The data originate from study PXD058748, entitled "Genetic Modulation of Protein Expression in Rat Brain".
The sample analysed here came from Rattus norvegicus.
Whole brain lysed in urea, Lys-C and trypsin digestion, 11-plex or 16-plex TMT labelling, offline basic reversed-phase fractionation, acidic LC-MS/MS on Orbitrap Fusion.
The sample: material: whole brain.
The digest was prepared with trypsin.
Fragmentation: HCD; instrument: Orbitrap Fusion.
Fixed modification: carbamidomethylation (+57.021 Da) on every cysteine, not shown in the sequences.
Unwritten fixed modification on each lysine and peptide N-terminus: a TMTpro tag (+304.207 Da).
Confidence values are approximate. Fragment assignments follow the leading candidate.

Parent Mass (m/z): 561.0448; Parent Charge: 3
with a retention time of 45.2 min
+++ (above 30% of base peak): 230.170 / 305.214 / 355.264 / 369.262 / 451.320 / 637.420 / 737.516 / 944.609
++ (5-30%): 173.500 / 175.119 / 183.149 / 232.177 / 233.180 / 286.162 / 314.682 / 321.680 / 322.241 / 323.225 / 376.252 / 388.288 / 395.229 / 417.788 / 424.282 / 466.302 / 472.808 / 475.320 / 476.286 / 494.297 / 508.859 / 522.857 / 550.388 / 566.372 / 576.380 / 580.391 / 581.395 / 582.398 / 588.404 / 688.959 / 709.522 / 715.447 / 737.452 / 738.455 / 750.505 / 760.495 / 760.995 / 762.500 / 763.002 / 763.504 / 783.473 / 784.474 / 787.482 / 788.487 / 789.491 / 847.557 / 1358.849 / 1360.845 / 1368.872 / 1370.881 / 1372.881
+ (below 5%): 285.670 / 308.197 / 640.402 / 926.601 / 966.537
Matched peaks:
y1 +K 451.320
y2 +V 550.388
y5 +LSP 847.557
y5 2+ 424.282
y6 +P 944.609
y6 2+ 472.808
b1 +K 737.516
b1 2+ 369.262
b2 2+ +P 417.788
b5 2+ +LSP 566.372
y6-H2O 926.601
a1 709.522
int PLSP 395.229
int PLSPV 494.297
cleaved tag 305.214
Candidates, best first: {"KPLSPVK": "likely, 65%", "KPLPSVK": "long shot, 20%"}
The peaks leave doubt about the order of one residue pair.